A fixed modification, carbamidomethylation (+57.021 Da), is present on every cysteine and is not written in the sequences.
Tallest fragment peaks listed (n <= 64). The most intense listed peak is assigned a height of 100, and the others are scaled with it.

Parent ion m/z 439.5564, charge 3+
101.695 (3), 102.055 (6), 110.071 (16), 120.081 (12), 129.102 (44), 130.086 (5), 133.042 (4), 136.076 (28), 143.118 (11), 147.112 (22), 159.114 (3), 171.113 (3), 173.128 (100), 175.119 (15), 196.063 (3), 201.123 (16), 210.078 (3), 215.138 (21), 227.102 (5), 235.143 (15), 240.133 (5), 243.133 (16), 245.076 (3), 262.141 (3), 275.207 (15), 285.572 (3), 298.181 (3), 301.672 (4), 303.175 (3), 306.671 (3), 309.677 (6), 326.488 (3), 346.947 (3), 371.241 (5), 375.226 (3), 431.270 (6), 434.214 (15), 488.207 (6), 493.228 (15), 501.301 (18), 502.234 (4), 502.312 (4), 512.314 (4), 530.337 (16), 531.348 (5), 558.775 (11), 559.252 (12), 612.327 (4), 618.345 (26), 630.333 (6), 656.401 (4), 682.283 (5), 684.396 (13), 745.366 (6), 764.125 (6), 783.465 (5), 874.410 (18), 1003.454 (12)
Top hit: SLIEEDEPEKK
Match confidence: 99%
Theoretical neutral mass: 1315.6507 Da; Error: -2.5 ppm; Cleavages seen: 8 of 10; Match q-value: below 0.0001; Precursor neutral mass: 1315.647 Da
Peak annotations:
Imm-E	102.055
y1-H2O	129.102
y1-NH3	130.086
y1	147.112
a2	173.128
b2	201.123
internal IE-CO	215.138
internal EP	227.102
internal IE	243.133
internal ED	245.076
y2	275.207
y5-H2O(2+)	306.671
y8-H2O(2+)	493.228
y4	501.301
y8(2+)	502.234
y9(2+)	558.775
y5-H2O	612.327
y5	630.333
y6	745.366
y7	874.410
y8	1003.454

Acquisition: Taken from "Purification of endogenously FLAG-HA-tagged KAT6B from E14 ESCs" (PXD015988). The sample is from Mus musculus. Sample details: strain: E14 embryonic stem cells; material: nuclear extract; genotype: endogenous N-terminal FLAG-HA-tagged Kat6b; treatment: FLAG affinity purification, bait KAT6B; extract: anti-FLAG pull-down eluate, in-gel trypsin digest. Peptides were generated by digestion with trypsin. Instrument: Orbitrap Fusion Lumos, HCD.